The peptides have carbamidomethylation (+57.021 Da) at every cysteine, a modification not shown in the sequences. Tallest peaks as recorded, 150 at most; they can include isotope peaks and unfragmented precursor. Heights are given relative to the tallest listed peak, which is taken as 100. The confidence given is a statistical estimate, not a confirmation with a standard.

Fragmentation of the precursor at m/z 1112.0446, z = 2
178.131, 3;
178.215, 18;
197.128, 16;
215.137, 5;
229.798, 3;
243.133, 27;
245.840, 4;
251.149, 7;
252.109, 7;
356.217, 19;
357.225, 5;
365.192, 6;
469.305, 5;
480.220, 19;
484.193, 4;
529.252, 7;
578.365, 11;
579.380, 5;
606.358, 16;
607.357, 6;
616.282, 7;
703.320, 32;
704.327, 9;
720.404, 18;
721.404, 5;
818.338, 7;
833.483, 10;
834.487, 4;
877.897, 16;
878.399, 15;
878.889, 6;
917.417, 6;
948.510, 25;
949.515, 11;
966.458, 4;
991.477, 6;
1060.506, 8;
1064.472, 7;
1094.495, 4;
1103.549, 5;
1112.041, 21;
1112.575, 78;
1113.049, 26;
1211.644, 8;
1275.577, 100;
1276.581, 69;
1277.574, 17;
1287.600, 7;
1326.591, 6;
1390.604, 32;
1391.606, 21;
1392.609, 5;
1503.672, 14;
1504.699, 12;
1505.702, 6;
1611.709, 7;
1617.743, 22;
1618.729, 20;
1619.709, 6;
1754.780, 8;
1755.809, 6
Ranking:
#1 IELLHNIDPNFVDSSPCPR (confidence 99%)
Calculated monoisotopic mass: 2222.0790 Da; Precursor mass error: -2.0 ppm; Share of listed intensity explained: 70%; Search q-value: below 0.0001; Source protein: Arylsulfatase B (ARSB, P15848); Location: 389-407; Taxon: Homo sapiens; Neutral mass: 2222.075 Da; Order taken from the database: I1-E2, P9-N10, P16-R19
Assigned peaks: 529.252 -> y4, 616.282 -> y5, 703.320 -> y6, 818.338 -> y7, 917.417 -> y8, 1064.472 -> y9, 1275.577 -> y11, 1390.604 -> y12, 1503.672 -> y13, 1617.743 -> y14, 1754.780 -> y15, 877.897 -> y15^2, 243.133 -> b2, 356.217 -> b3, 469.305 -> b4, 606.358 -> b5, 720.404 -> b6, 833.483 -> b7, 948.510 -> b8, 215.137 -> a2, 578.365 -> a5, 1103.549 -> precursor-NH3^2, 1112.041 -> precursor^2, 251.149 -> int LH, 252.109 -> int HN, 365.192 -> int LHN, 480.220 -> int HNID, 607.357 -> b5+i, 704.327 -> y6+i, 721.404 -> b6+i, 834.487 -> b7+i, 878.399 -> y15^2+i, 949.515 -> b8+i, 1276.581 -> y11+i, 1277.574 -> y11+2i, 1391.606 -> y12+i, 1392.609 -> y12+2i

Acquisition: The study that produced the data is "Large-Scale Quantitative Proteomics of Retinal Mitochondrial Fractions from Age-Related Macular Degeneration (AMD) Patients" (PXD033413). Organism(s): Homo sapiens. Recorded for this sample: material: retinal pigment epithelium, organelle-enriched fraction; clinical group: no AMD (Minnesota Grading System stage 1). The digesting enzyme was trypsin. Mass spectrometer used: Orbitrap Fusion Lumos.